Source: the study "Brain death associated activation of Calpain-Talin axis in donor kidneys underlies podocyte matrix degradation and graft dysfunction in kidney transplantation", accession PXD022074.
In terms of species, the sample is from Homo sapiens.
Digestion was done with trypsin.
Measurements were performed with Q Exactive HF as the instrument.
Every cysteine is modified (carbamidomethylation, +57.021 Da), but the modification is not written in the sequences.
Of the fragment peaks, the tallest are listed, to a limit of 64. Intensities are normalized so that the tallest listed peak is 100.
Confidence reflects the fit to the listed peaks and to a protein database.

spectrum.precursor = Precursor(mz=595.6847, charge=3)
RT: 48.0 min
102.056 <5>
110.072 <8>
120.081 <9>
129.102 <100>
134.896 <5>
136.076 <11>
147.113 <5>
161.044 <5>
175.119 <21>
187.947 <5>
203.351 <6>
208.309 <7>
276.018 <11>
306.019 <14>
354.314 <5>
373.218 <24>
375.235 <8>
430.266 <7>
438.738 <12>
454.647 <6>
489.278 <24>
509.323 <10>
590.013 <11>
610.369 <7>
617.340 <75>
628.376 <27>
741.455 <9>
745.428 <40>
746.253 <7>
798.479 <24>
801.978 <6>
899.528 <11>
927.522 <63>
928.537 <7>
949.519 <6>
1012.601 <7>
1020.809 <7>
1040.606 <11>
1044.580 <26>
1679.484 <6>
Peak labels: [(617.34, "y5"), (927.52, "b9"), (745.43, "y6"), (628.38, "b6"), (1044.58, "y9"), (373.22, "y6^2"), (489.28, "y4"), (798.48, "b8"), (175.12, "y1"), (590.01, "prec-17^3"), (1040.61, "b10"), (899.53, "a9"), (509.32, "b5-18"), (741.46, "b7"), (375.24, "y3"), (610.37, "b6-18"), (102.06, "E immonium")]
Possible sequences:
  RLGLSTLGELKQNLSR (confidence 99%)
Monoisotopic mass: 1784.0268 Da; Precursor mass error: +3.0 ppm; Explained intensity: 60%; Protein: Tumor protein D54 (TPD52L2, O43399); Residues: 80-95; Measured neutral mass: 1784.032 Da